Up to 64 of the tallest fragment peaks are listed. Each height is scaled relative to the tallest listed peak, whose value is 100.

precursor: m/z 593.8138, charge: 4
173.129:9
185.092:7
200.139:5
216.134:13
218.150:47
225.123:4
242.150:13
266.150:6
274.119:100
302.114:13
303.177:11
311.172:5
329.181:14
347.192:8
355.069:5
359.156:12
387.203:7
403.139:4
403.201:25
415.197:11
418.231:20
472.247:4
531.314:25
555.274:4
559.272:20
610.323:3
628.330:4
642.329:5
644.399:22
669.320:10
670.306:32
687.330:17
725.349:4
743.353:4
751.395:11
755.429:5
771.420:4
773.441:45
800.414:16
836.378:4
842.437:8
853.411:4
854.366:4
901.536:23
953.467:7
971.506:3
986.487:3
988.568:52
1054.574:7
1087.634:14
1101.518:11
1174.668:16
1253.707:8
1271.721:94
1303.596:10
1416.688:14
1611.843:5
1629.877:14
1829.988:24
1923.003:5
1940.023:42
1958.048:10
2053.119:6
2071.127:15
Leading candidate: N[-17.0265]GFIQSLKDDPSVSKEILAEAK [leaning]
Observed mass: 2371.226 Da
What each peak is: 274.119 [a3]; 1271.721 [y12]; 988.568 [y9]; 218.150 [y2]; 773.441 [y7]; 1940.023 [y18-H2O]; 531.314 [y5]; 1829.988 [y17]; 901.536 [y8]; 644.399 [y6]; 418.231 [y4]; 1174.668 [y11]; 2071.127 [y19]; 329.181 [y3-H2O]; 1087.634 [y10]; 1629.877 [y15]; 242.150 [IQ internal]; 302.114 [b3]; 216.134 [SK internal]; 359.156 [KDD internal]; 1101.518 [b10]; 415.197 [b4]; 751.395 [y14^2]; 1958.048 [y18]; 347.192 [y3]; 1253.707 [y12-H2O]; 387.203 [a4]; 185.092 [PS internal]; 2053.119 [y19-H2O]; 755.429 [y7-H2O]; 200.139 [y2-H2O]; 628.330 [PSVSKE internal]; 986.487 [b9]

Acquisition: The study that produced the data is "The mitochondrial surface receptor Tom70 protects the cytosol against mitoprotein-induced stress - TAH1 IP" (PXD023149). Sample origin: Saccharomyces cerevisiae. Conditions of this sample: material: cell lysate; extract: GFP-Trap immunoprecipitate. Proteolysis was carried out with trypsin. Acquisition instrument: Q Exactive HF. Fragment peaks have been charge-reduced to 1+ wherever their charge could be determined.